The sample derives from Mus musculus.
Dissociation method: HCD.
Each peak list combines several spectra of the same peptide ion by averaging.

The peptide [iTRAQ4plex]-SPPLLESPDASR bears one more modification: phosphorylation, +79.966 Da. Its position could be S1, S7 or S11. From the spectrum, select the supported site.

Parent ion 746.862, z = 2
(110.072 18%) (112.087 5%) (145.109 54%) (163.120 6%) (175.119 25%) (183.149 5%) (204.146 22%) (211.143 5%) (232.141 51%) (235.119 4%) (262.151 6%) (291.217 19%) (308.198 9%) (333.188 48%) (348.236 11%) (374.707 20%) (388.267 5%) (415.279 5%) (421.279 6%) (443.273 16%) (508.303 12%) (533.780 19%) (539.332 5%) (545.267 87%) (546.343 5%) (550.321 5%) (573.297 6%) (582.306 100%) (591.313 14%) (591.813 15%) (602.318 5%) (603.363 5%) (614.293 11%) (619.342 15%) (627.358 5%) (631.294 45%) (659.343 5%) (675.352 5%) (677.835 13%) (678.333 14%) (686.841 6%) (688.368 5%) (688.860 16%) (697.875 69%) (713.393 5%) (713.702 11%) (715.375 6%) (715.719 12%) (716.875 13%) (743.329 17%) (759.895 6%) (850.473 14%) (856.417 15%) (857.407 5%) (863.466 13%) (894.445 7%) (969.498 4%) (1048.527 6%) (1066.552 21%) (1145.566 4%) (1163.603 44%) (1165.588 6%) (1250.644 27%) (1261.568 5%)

Putting the modification on S7 matches y2 at 262.151, y3 at 333.188 and y5 at 545.267; putting it on S11 does not. b1 at 232.141, b4 at 539.332 and y11++ at 631.294 can be matched with the modification on S7, but not with it on S1. S7 carries the modification: [iTRAQ4plex]-SPPLLES[Phospho]PDASR.

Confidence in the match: 0.99
Explained peaks: 112.087 imm(R-NH3), 145.109 cleaved tag, 175.119 y1, 183.149 internal PL-CO, 204.146 a1, 211.143 internal PL, 232.141 b1, 262.151 y2, 308.198 internal PPL, 333.188 y3, 421.279 internal PPLL, 533.780 y10-H3PO4++, 539.332 b4, 545.267 y5, 550.321 internal PPLLE, 582.306 y11-H3PO4++, 614.293 y6-H3PO4, 631.294 y11++, 697.875 precursor-H3PO4++, 743.329 y7-H3PO4, 850.473 b7-H3PO4, 856.417 y8-H3PO4, 857.407 y8-H3PO4 isotope, 969.498 y9-H3PO4, 1066.552 y10-H3PO4, 1163.603 y11-H3PO4